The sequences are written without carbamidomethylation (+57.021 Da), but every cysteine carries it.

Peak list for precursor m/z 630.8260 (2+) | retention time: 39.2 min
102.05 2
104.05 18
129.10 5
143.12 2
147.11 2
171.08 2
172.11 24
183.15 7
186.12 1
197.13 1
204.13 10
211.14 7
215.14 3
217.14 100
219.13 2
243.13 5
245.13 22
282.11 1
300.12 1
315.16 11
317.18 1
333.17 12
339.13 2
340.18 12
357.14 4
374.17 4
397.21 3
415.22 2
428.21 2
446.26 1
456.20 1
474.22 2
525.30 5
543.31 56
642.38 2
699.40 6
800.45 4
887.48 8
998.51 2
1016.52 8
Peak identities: y1 = 147.11 | y2 = 204.13 | y3 = 333.17 | y4 = 446.26 | y5 = 543.31 | y6 = 642.38 | y7 = 699.40 | y8 = 800.45 | y9 = 887.48 | y10 = 1016.52 | b2 = 245.13 | b3 = 374.17 | y1-H2O = 129.10 | y2-H2O = 186.12 | y3-H2O = 315.16 | y5-H2O = 525.30 | y10-H2O = 998.51 | a2 = 217.14 | PI-CO internal = 183.15 | VP internal = 197.13 | PI internal = 211.14 | IE-CO internal = 215.14 | IE internal = 243.13 | PIE internal = 340.18 | PIEG internal = 397.21 | immonium E = 102.05 | immonium M = 104.05
Peptide: MIESTGVPIEGK
ID confidence: firm, 99%
PTMs: none
Elemental formula: C54H93N13O19S
Error: -4.5 ppm
Share of listed intensity explained: 87%
Bonds covered: 10 of 11

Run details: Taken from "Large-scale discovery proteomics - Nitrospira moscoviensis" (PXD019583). The specimen is from Nitrospira moscoviensis. Sample details: run type: fraction series; strain: M-1; genome: NZ_CP011801.1; material: cells; medium: NOB mineral salts medium with nitrite; setting: membrane bioreactor, steady state; extract: soluble protein fraction, high pH reversed-phase fractionated; fraction: high pH fraction 3. enzyme=trypsin. Instrument for these spectra: Q Exactive.